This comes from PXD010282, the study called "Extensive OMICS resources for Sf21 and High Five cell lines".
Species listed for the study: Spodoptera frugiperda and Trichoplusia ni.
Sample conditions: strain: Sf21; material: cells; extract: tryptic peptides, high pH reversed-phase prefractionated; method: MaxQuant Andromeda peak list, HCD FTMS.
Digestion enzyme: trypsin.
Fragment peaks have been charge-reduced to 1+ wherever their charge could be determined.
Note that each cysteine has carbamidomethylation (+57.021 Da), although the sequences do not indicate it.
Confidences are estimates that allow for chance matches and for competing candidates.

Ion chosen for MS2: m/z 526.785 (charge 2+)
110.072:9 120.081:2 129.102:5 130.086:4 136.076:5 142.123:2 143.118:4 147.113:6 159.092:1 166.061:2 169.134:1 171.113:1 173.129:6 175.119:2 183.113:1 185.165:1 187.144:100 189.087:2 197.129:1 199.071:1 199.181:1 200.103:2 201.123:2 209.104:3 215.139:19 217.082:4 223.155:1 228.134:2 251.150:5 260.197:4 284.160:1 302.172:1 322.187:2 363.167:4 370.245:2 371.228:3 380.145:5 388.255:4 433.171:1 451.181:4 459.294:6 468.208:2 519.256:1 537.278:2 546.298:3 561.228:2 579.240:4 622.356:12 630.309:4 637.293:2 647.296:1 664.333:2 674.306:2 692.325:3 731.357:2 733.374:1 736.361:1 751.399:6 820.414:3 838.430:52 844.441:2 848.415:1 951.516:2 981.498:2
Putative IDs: {"TLSEYAQLK": "near certain"}
Mods: none; Intensity explained: 78%; Bonds covered: 8 of 8; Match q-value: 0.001; Observed mass: 1051.555 Da
What each peak is: [(187.144, "a2"), (838.430, "y7"), (215.139, "b2"), (622.356, "y5"), (147.113, "y1"), (173.129, "int(LS-CO)"), (459.294, "y4"), (751.399, "y6"), (129.102, "y1-H2O"), (136.076, "imm(Y)"), (380.145, "int(SEY)"), (260.197, "y2"), (451.181, "int(SEYA)"), (363.167, "int(YAQ)"), (217.082, "int(SE)"), (388.255, "y3"), (130.086, "y1-NH3"), (820.414, "y7-H2O"), (371.228, "y3-NH3"), (189.087, "int(SE-CO)"), (201.123, "int(LS)"), (370.245, "y3-H2O"), (200.103, "int(AQ)"), (951.516, "y8"), (302.172, "b3"), (284.160, "b3-H2O"), (197.129, "b2-H2O"), (183.113, "int(LS-H2O)"), (199.071, "int(SE-H2O)")]